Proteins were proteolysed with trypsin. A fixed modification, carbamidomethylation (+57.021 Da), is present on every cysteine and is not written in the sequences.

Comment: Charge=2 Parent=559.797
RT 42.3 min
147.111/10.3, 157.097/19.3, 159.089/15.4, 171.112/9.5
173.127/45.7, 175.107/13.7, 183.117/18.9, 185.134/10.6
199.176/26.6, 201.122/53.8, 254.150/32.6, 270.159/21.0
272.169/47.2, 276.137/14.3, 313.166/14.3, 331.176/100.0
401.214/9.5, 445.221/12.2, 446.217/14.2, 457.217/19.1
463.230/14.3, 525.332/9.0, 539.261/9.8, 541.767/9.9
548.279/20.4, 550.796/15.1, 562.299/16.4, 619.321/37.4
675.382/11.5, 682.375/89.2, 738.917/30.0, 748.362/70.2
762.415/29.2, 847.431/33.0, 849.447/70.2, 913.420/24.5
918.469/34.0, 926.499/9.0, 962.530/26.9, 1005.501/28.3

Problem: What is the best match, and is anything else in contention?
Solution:
1. LSAVEAFEPR (confidence 99%)

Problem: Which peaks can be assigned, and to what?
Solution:
173.127,a2
201.122,b2
254.150,b3-18
272.169,y2
401.214,y3
548.279,y4
550.796,precursor-18^2
619.321,y5
748.362,y6
847.431,b8
918.469,y8
1005.501,y9

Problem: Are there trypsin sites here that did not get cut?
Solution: None were missed.

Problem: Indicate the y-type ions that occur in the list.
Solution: y2, y3, y4, y5, y6, y8 and y9.

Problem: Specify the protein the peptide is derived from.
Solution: Phosphoglycerate mutase family protein (TGME49_258540, S8F122), residues 312 to 321.